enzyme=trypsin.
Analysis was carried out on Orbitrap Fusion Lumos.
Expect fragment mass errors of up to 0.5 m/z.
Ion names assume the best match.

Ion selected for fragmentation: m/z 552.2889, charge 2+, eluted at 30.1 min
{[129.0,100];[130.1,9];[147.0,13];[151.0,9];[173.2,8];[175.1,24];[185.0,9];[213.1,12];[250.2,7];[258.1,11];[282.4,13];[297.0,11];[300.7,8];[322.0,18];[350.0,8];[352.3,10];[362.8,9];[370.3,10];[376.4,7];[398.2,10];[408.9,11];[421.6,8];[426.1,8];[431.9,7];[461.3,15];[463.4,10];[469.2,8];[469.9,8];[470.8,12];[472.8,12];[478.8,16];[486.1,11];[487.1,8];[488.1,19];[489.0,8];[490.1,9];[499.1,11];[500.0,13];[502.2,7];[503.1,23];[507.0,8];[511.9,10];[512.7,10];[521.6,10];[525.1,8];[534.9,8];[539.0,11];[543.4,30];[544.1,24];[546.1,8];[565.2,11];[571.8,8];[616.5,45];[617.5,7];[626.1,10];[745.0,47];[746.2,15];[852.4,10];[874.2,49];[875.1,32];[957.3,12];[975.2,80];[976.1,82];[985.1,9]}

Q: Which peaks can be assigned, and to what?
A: 975.2: y8, 874.2: y7, 745.0: y6, 616.5: y5, 875.1: y7 M+1, 543.4: parent-H2O++, 175.1: y1, 503.1: y4, 488.1: b4, 746.2: y6 M+1, 957.3: y8-H2O, 213.1: b2-NH3, 486.1: y4-NH3, 489.0: b4 M+1, 617.5: y5 M+1, 431.9: y3

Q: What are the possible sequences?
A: KTEEIAQER 0.99